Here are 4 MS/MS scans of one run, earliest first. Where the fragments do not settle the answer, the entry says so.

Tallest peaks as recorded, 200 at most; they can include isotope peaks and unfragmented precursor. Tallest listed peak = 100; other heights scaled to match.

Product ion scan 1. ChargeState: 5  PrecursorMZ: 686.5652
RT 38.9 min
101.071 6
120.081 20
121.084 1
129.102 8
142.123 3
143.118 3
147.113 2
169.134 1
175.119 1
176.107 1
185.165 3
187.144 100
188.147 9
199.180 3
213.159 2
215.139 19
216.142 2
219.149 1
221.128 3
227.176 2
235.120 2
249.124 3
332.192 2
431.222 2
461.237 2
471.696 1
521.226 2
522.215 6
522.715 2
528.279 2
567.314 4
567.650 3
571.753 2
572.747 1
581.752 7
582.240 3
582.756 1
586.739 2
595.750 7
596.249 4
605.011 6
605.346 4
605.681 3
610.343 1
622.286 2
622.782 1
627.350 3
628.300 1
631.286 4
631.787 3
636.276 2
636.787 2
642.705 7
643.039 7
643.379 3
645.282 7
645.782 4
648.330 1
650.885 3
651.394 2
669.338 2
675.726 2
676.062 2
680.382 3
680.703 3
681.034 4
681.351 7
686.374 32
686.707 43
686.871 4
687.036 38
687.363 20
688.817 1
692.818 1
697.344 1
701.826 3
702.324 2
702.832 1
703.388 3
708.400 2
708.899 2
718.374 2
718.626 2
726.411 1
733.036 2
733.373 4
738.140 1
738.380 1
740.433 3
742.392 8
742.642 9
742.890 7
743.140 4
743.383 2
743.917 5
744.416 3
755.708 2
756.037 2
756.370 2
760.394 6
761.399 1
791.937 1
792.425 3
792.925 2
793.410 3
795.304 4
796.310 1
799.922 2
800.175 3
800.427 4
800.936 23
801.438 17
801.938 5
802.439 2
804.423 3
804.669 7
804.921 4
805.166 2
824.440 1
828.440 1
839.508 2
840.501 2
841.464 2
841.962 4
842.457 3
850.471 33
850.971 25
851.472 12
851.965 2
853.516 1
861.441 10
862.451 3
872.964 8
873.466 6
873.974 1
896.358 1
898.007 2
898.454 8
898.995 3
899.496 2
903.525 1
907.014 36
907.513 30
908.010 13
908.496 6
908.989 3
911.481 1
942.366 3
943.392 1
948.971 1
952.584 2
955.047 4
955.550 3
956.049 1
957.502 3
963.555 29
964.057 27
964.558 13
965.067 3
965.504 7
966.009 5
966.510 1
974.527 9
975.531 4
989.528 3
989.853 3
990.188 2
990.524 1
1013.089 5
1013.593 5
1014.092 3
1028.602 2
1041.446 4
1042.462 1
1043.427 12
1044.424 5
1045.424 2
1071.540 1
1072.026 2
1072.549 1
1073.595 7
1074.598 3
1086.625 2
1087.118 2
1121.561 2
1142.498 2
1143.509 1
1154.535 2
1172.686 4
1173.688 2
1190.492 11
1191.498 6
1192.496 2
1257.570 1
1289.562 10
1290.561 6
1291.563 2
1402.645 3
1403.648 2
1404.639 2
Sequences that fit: {"TIFTPHVDC(pam)GDFVIIVNADKVVLTGNKENAK": "65%"}
Annotated peaks: 187.144 = a2, 907.014 = y17^2, 850.471 = y16^2, 907.513 = y17^2 13C, 963.555 = y18^2, 964.057 = y18^2 13C, 850.971 = y16^2 13C, 800.936 = y15^2, 120.081 = imm F, 215.139 = b2, 801.438 = y15^2 13C, 908.010 = y17^2 13C2, 964.558 = y18^2 13C2, 851.472 = y16^2 13C2, 861.441 = y8, 974.527 = y9, 188.147 = a2 13C, 129.102 = y1-H2O, 642.705 = y18^3, 1073.595 = y10, 643.039 = y18^3 13C, 605.011 = y17^3, 760.394 = y7, 1013.089 = y19^2, 801.938 = y15^2 13C2, 743.917 = y14^2, 1013.593 = y19^2 13C, 605.346 = y17^3 13C, 841.962 = y16-NH3^2, 567.314 = y16^3, 955.047 = y18-NH3^2, 975.531 = y9 13C, 567.650 = y16^3 13C, 842.457 = y16-NH3^2 13C, 199.180 = internal II-CO, 862.451 = y8 13C, 965.067 = y18^2 13C3, 643.379 = y18^3 13C2, 221.128 = internal FT-CO, 792.425 = y15-NH3^2, 1074.598 = y10 13C, 744.416 = y14^2 13C, 955.550 = y18-NH3^2 13C, 249.124 = internal FT, 1014.092 = y19^2 13C2, 650.885 = y12^2, 989.528 = y27^3, 185.165 = internal VI-CO, 957.502 = y9-NH3, 605.681 = y17^3 13C2, 227.176 = internal II, 213.159 = internal VI, 431.222 = y8^2, 708.400 = y13^2, 235.120 = internal PH, 676.062 = y19^3 13C, 841.464 = y16-H2O^2, 461.237 = y4, 332.192 = y3, 675.726 = y19^3, 216.142 = b2 13C, 898.007 = y17-H2O^2, 802.439 = y15^2 13C3, 147.113 = y1, 1086.625 = y20^2, 792.925 = y15-NH3^2 13C, 1087.118 = y20^2 13C, 708.899 = y13^2 13C, 761.399 = y7 13C, 956.049 = y18-NH3^2 13C2, 911.481 = y25^3, 791.937 = y15-H2O^2, 121.084 = imm F 13C

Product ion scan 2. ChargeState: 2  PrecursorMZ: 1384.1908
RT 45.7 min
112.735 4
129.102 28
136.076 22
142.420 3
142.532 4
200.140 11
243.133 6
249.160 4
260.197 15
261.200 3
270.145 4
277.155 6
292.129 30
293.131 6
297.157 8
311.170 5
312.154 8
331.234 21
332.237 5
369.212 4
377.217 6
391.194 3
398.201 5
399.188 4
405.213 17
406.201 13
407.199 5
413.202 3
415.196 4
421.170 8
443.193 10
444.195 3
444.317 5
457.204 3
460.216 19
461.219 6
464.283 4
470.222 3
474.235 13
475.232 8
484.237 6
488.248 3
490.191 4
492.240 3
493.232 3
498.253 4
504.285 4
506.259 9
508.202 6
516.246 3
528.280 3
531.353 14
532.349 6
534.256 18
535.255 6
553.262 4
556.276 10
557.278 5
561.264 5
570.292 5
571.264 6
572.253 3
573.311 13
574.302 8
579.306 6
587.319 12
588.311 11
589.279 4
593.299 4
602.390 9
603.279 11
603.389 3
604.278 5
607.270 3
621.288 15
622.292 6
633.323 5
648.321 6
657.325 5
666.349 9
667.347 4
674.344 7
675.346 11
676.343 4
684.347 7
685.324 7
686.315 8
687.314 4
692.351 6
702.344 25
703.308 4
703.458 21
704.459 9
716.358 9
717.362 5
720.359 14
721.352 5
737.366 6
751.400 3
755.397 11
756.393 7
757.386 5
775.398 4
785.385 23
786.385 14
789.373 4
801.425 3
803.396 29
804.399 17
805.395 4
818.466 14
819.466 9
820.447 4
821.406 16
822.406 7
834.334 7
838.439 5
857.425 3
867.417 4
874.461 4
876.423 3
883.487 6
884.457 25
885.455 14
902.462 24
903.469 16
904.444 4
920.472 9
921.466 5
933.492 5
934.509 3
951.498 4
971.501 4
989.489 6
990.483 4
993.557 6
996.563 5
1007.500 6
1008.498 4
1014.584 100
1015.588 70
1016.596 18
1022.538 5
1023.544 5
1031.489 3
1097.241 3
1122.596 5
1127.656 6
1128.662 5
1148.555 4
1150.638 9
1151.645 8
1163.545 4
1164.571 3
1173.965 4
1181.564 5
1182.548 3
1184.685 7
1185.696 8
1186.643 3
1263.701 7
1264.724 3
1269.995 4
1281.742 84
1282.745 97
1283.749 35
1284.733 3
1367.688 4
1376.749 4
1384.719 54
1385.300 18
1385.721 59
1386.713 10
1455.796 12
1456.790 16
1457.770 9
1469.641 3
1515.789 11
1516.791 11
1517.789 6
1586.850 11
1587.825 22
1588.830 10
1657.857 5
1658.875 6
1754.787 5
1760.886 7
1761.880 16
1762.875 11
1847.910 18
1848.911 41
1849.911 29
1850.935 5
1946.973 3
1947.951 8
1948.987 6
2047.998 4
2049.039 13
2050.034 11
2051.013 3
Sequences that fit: {"GAYIESVTVSCAMC(pam)PGLPVDTASIAKL": "90%"}
Formula: C120H199N29O39S3
Matched intensity: 48%
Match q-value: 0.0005
From protein: Large ribosomal subunit protein uL1 (rplA, B2UQY5)
Location: 207-233
Annotated peaks: 1014.584 = y10, 1282.745 = y13 13C, 1281.742 = y13, 1015.588 = y10 13C, 1283.749 = y13 13C2, 292.129 = b3, 803.396 = b8-H2O, 702.344 = b7-H2O, 902.462 = b9-H2O, 136.076 = imm Y, 331.234 = y3, 1847.910 = y18, 1016.596 = y10 13C2, 534.256 = b5, 405.213 = b4, 804.399 = b8-H2O 13C, 1456.790 = y14 13C, 903.469 = b9-H2O 13C, 821.406 = b8, 260.197 = y2, 621.288 = b6, 720.359 = b7, 818.466 = y8, 531.353 = y5, 1455.796 = y14, 1586.850 = y15, 200.140 = internal AK, 603.279 = b6-H2O, 819.466 = y8 13C, 506.259 = a5, 602.390 = y6, 920.472 = b9, 1185.696 = y12 13C, 312.154 = internal PVD, 1760.886 = y17, 822.406 = b8 13C, 1184.685 = y12, 243.133 = internal IE, 989.489 = b10-H2O, 535.255 = b5 13C, 622.292 = b6 13C, 1007.500 = b10, 484.237 = internal PVDTA, 277.155 = internal YI, 293.131 = b3 13C, 1127.656 = y11, 377.217 = a4, 444.317 = y4, 332.237 = y3 13C, 996.563 = y10-H2O, 1128.662 = y11 13C, 1181.564 = b12, 604.278 = b6-H2O 13C, 1657.857 = y16, 805.395 = b8-H2O 13C2, 249.160 = internal YI-CO, 2047.998 = y20, 1163.545 = b12-H2O, 1008.498 = b10 13C, 413.202 = internal PVDT, 801.425 = y8-NH3, 261.200 = y2 13C, 1946.973 = y19, 603.389 = y6 13C, 493.232 = internal YIES, 1264.724 = y13-NH3, 516.246 = b5-H2O

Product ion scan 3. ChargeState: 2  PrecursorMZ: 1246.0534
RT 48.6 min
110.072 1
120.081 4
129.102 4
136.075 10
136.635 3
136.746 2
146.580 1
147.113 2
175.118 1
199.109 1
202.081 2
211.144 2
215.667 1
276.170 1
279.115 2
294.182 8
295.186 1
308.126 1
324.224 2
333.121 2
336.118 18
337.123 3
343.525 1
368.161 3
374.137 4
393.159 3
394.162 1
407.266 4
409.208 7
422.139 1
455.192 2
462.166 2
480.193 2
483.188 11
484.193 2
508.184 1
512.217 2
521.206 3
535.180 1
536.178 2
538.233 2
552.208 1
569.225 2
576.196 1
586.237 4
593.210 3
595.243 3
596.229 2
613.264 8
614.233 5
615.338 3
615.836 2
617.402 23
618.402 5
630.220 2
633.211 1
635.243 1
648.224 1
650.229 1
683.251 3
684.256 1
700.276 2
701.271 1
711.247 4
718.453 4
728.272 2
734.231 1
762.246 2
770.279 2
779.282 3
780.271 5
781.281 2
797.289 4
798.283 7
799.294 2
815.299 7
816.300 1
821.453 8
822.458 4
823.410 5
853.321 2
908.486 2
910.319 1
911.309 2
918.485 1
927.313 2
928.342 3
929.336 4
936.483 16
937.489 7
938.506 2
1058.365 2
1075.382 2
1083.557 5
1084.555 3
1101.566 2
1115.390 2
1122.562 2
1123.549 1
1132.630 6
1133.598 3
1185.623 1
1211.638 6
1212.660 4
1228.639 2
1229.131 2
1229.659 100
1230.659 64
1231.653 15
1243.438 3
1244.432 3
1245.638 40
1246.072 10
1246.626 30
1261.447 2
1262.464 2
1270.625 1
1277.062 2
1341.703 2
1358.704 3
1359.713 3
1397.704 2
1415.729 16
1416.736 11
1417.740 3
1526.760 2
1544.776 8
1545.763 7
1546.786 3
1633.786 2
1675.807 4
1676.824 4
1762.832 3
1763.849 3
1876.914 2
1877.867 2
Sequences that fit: {"DGYFMNSMEGEPPVDCTPLLFK via the M+1 peak": "99%"}
Formula: C111H164N24O35S3
Matched intensity: 69%
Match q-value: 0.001
From protein: Large ribosomal subunit assembly factor BipA (bipA, B2UQ24)
Location: 171-192
Annotated peaks: 1229.659 = y11, 1230.659 = y11 13C, 617.402 = y5, 336.118 = b3, 936.483 = y8, 1415.729 = y13, 1231.653 = y11 13C2, 483.188 = b4, 1416.736 = y13 13C, 136.075 = imm Y, 1544.776 = y14, 294.182 = y2, 821.453 = y7, 613.264 = internal PPVDCT, 937.489 = y8 13C, 798.283 = b7-NH3, 409.208 = internal PPVD, 815.299 = b7, 1211.638 = y11-H2O, 614.233 = b5, 618.402 = y5 13C, 711.247 = b6-NH3, 718.453 = y6, 120.081 = imm F, 129.102 = y1-H2O, 586.237 = a5, 822.458 = y7 13C, 1675.807 = y15, 797.289 = b7-H2O, 1676.824 = y15 13C, 407.266 = y3, 928.342 = b8-H2O, 393.159 = internal FMN, 1763.849 = y16 13C, 1762.832 = y16, 1243.438 = b11-H2O, 368.161 = internal GYF, 1358.704 = y12, 1244.432 = b11-H2O 13C, 1417.740 = y13 13C2, 615.338 = y11^2, 1359.713 = y12 13C, 337.123 = b3 13C, 1261.447 = b11, 615.836 = y11^2 13C, 1526.760 = y14-H2O, 480.193 = internal FMNS, 728.272 = b6, 455.192 = a4, 333.121 = internal MNS, 484.193 = b4 13C, 1397.704 = y13-H2O, 1075.382 = b9, 462.166 = internal NSME, 700.276 = a6, 279.115 = internal FM, 1058.365 = b9-NH3, 1876.914 = y17, 147.113 = y1, 202.081 = internal NS, 1115.390 = b10-NH3, 596.229 = b5-H2O, 211.144 = internal PL, 512.217 = internal PPVDC, 816.300 = b7 13C, 308.126 = a3, 918.485 = y8-H2O, 199.109 = internal TP, 276.170 = y2-H2O, 394.162 = internal FMN 13C, 295.186 = y2 13C

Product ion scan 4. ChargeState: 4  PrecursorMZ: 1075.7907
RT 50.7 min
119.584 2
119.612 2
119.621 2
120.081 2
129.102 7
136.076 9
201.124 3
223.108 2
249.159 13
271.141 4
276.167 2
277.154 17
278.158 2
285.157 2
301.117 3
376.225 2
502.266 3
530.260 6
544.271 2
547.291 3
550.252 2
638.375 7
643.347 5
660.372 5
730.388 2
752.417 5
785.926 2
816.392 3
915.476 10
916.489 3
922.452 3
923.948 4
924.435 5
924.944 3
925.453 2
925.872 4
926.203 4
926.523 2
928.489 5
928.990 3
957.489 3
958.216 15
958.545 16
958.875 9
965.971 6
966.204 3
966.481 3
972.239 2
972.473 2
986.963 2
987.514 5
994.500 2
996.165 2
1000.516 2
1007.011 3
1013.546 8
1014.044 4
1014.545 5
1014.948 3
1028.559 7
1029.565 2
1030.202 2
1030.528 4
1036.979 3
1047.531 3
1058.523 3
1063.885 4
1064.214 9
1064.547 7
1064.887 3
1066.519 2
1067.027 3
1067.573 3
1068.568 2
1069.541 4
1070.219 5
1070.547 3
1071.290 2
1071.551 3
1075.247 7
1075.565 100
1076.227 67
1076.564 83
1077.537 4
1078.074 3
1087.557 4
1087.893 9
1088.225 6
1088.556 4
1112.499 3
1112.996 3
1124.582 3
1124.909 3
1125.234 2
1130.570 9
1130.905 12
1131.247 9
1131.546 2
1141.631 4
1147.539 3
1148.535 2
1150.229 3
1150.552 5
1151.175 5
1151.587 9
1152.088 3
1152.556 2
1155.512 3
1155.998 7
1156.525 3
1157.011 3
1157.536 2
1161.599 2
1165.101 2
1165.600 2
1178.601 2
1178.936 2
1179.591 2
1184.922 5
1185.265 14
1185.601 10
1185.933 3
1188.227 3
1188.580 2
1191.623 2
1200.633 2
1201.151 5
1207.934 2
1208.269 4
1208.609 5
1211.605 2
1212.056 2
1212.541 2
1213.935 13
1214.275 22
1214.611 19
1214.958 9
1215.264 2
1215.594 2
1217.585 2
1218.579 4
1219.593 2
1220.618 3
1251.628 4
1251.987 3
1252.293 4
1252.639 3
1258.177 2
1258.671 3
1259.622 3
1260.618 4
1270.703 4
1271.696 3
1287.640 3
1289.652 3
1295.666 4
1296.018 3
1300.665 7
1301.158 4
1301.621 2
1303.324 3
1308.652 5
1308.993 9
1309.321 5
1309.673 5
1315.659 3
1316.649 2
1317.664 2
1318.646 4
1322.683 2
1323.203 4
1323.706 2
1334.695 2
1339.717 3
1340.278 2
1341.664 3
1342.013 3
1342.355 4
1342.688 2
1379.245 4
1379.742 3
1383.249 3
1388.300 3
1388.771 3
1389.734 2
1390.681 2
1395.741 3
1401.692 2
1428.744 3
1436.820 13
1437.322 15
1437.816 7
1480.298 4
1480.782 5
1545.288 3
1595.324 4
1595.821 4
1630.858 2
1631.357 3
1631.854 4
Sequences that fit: {"LYVGNLSYEATESDLEDVFKGIGEVNSVEIIYNPRTHK via the M+1 peak": "80%", "LYVGNLSYEATESDLEDVFKGIGEVN(deam)SVEIIYNPRTHK": "10%"}
The 1 Da shift has two readings: isotope or deamidation.
From protein: RNP-1 like RNA-binding protein (Amuc_0967, B2UQR4)
Location: 101-138
Annotated peaks (top candidate): 1214.275 = y32^3 13C, 1214.611 = y32^3 13C2, 277.154 = b2, 1185.265 = y31^3 13C, 249.159 = a2, 1213.935 = y32^3, 1130.905 = y30^3 13C, 915.476 = y7, 1185.601 = y31^3 13C2, 1087.893 = y29^3 13C, 1130.570 = y30^3, 136.076 = imm Y, 1308.993 = y35^3 13C, 1131.247 = y30^3 13C2, 1064.214 = y28^3 13C, 1013.546 = y18^2, 1028.559 = y8, 1064.547 = y28^3 13C2, 129.102 = y1-H2O, 638.375 = y5, 530.260 = b5-NH3, 1088.225 = y29^3 13C2, 660.372 = b6, 752.417 = y6, 643.347 = b6-NH3, 1184.922 = y31^3, 928.489 = y16^2, 1309.321 = y35^3 13C2, 1308.652 = y35^3, 1014.545 = y18^2 13C2, 1595.821 = y28^2 13C, 1251.628 = y33^3, 271.141 = internal VGN, 1141.631 = y9, 1270.703 = y10, 1063.885 = y28^3, 1030.528 = y27^3 13C, 1087.557 = y29^3, 1379.245 = y24^2, 1088.556 = y29^3 13C3, 1014.044 = y18^2 13C, 1595.324 = y28^2, 1631.854 = y29^2 13C2, 928.990 = y16^2 13C, 1271.696 = y10 13C, 1341.664 = y36^3, 1064.887 = y28^3 13C3, 1258.671 = y22^2 13C, 547.291 = b5, 1379.742 = y24^2 13C, 1185.933 = y31^3 13C3, 1631.357 = y29^2 13C, 1289.652 = y34^3, 1315.659 = b24^2, 1029.565 = y8 13C, 730.388 = b7-NH3, 120.081 = imm F, 1630.858 = y29^2, 285.157 = internal GNL, 278.158 = b2 13C, 1071.290 = precursor-NH3^4, 1258.177 = y22^2, 376.225 = b3, 1211.605 = b11, 785.926 = y13^2, 1030.202 = y27^3, 1322.683 = y23^2

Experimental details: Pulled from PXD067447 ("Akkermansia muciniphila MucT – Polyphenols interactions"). The biological material was derived from Akkermansia muciniphila ATCC BAA-835. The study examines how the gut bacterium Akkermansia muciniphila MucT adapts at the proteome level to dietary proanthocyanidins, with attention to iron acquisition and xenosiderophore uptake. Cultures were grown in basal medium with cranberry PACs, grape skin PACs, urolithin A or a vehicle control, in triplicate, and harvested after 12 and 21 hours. Conditions of this sample: strain: MucT (ATCC BAA-835); material: cells; medium: basal medium; treatment: vehicle control; time: 12 h. Enzyme used for proteolysis: trypsin. Spectra from Orbitrap Exploris 480, fragmentation method HCD.